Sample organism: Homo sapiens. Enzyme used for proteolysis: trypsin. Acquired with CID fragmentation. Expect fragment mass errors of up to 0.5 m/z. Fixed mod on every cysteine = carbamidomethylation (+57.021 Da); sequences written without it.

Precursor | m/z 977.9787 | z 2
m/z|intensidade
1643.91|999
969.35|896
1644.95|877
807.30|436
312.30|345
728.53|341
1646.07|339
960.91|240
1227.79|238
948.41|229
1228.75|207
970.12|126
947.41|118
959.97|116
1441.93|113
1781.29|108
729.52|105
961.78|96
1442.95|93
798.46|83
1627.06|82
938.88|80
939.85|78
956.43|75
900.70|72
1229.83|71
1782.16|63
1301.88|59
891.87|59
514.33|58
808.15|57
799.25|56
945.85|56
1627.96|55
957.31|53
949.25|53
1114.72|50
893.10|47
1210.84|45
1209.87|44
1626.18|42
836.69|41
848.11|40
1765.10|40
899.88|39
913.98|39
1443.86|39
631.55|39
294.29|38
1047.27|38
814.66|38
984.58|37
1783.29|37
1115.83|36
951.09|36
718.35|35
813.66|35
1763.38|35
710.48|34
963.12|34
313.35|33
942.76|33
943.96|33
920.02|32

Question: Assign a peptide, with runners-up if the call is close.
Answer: IGGDRNDITLSGLESDHR
Match probability: 0.99

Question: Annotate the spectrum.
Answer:
294.29: y_2-H2O
312.30: y_2
514.33: y_4
710.48: b_7-H2O
728.53: b_7
729.52: b_7 iso1
807.30: y_14^2
900.70: y_8
942.76: b_9
969.35: prec-H2O^2
1209.87: y_11-H2O
1210.84: y_11-NH3
1227.79: y_11
1228.75: y_11 iso1
1441.93: b_14
1442.95: b_14 iso1
1627.06: b_16-NH3
1627.96: b_16-NH3 iso1
1643.91: b_16
1644.95: b_16 iso1

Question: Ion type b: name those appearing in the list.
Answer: b7, b9, b14 and b16.

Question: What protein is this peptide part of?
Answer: Tenascin-X (TNXB, P22105), residues 1927 to 1944.